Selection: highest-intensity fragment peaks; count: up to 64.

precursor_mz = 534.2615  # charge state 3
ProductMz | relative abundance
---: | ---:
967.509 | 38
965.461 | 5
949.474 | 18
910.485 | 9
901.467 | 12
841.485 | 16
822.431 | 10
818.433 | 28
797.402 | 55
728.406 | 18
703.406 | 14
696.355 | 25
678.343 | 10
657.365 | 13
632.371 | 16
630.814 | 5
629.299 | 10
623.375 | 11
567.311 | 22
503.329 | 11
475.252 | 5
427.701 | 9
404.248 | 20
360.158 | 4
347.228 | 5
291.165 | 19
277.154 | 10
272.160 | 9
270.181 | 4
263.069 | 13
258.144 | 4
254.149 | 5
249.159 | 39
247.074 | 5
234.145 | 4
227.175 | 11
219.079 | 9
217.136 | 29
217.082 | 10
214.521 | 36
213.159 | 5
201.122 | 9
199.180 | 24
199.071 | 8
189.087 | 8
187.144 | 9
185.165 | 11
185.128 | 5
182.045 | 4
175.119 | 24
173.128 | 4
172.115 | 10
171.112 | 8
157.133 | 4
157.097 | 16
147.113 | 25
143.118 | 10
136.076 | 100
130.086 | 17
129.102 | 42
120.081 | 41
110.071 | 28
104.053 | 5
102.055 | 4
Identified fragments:
175.119  y_1 +R
503.329  y_4 +VTK
632.371  y_5 +E
703.406  y_6 +A
818.433  y_7 +D
949.474  y_8 +M
277.154  b_2 +YL
249.159  a_2
360.158  internal-IMD
102.055  immonium E
104.053  immonium M
136.076  immonium Y
Suggested sequence: YLDM(ox)IMDAEVTKR
Assignment confidence: 0.80
Other candidates: YLDMIM(ox)DAEVTKR (prob. 0.20)

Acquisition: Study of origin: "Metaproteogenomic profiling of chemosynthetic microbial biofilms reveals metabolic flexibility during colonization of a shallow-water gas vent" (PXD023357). Conditions of this sample: organism: microbial mat metagenome (Epsilon- and Gammaproteobacteria); material: filamentous microbial biofilm; setting: shallow-water marine gas vent, about 3 m depth; extract: total protein, Laemmli buffer and urea, in-gel trypsin digest; method: label-free nanoLC-MS/MS, C18, Q Exactive HF, data-dependent acquisition. Digestion of the proteins employed trypsin.